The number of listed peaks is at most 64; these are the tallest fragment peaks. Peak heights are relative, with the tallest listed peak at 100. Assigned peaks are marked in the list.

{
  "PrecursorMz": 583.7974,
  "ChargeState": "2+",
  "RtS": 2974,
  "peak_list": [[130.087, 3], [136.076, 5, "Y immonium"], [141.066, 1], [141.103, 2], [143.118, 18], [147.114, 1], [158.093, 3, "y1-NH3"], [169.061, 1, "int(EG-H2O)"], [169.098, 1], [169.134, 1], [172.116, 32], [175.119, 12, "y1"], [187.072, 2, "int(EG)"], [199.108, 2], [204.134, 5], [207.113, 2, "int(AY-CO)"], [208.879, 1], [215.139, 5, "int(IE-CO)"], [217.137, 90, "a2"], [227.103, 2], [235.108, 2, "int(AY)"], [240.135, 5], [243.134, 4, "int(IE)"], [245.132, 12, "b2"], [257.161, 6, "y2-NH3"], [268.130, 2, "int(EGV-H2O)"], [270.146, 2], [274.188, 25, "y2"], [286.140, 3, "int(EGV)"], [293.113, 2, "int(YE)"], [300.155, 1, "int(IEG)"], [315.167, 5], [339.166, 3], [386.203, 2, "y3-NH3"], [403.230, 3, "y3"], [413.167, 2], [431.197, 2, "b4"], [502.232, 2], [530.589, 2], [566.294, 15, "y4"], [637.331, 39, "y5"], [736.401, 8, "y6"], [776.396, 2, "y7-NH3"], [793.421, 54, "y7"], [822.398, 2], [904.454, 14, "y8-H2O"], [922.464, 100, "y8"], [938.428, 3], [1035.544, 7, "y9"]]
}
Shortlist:
- MIEGVAYEVR (0.99)
Elemental formula: C51H83N13O16S; Explained intensity: 82%; Source protein: Myosin-binding protein C, slow-type (Mybpc1, A0A571BEN1); Position in protein: 671-680; Species: Mus musculus; Measured neutral mass: 1165.580 Da; Order not shown by the fragments: none

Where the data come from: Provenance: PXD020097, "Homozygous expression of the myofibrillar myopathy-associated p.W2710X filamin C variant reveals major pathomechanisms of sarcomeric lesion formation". The sample is from Mus musculus. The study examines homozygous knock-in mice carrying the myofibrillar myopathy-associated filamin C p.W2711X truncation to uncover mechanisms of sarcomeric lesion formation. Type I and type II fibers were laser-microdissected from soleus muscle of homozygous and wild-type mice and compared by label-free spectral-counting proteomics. Experimental condition: material: soleus muscle fiber sarcoplasm, laser-microdissected; extract: tryptic digest. Digest: trypsin. The measurements were made on Q Exactive.